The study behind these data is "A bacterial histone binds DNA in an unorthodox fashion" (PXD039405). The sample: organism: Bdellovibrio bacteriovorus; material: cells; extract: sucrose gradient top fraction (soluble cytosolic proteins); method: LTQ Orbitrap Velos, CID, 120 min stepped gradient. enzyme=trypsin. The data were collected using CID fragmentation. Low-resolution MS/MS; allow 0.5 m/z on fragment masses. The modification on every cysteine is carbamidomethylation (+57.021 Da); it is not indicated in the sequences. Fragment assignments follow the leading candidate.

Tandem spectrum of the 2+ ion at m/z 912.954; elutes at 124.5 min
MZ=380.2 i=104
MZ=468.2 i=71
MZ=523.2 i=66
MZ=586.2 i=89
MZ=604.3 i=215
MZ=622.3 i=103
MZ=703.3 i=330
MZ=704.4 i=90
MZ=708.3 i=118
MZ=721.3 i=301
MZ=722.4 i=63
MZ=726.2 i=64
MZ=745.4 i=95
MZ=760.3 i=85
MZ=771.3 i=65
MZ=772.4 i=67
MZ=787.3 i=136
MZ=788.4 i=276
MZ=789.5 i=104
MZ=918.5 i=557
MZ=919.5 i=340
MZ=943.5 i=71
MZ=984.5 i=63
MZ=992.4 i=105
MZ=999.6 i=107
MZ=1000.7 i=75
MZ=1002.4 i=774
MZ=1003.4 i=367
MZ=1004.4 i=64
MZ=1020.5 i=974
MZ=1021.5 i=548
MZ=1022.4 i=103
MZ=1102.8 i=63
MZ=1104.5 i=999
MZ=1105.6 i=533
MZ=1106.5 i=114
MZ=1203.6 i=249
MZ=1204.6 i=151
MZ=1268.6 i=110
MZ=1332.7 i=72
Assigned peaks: y4 (523.2), y6 (708.3), y8 (918.5), y9 (1104.5), y10 (1203.6), y11 (1332.7), b3 (380.2), b5 (622.3), b6 (721.3), b8 (1020.5), y7-H2O (787.3), y7-NH3 (788.4), b5-H2O (604.3), b6-H2O (703.3), b6-H2O isotope (704.4), b6 isotope (722.4), y7-NH3 isotope (789.5), y8 isotope (919.5), b8 isotope (1021.5), y9 isotope (1105.6), y10 isotope (1204.6)
Peptide matches: {"TYDLEVWLPGQNAYR": "99%"}
Modified residues: none; Formula: C84H121N21O25; Calculated mass: 1823.8842 Da; Share of listed intensity explained: 71%; Backbone bonds with an ion: 8 of 14; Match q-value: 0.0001; Protein match: Serine--tRNA ligase (serS, Q6MRK1)